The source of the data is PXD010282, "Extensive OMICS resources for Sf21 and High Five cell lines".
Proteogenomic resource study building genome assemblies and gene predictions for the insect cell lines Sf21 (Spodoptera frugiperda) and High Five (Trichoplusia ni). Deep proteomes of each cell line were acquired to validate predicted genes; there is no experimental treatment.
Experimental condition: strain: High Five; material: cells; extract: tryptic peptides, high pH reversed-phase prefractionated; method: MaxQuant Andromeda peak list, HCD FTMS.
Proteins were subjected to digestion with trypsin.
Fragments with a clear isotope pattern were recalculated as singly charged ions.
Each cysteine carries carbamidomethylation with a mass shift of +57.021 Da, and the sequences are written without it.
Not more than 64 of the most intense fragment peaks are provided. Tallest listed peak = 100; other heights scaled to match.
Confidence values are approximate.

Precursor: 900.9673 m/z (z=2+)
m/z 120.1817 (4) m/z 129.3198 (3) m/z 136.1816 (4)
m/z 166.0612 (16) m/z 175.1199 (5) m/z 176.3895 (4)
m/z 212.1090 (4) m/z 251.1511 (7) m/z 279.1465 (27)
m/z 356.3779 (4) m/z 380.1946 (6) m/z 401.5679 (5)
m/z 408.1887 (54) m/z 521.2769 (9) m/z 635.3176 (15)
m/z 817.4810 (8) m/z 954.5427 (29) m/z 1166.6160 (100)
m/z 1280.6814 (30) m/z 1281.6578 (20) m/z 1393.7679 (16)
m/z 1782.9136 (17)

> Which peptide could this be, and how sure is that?
[Formyl]-HLEINPDHSIVETLR [90%]

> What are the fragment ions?
b1 (166.0612); y1 (175.1199); a2 (251.1511); b2 (279.1465); a3 (380.1946); b3 (408.1887); b4 (521.2769); b5 (635.3176); y7 (817.4810); y8 (954.5427); y10 (1166.6160); y11 (1280.6814); y12 (1393.7679)

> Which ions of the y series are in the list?
y1, y7, y8, y10, y11 and y12.

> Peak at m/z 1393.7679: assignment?
Peak m/z 1393.7679 -> y12: the last 12 residues (INPDHSIVETLR), charge 1+.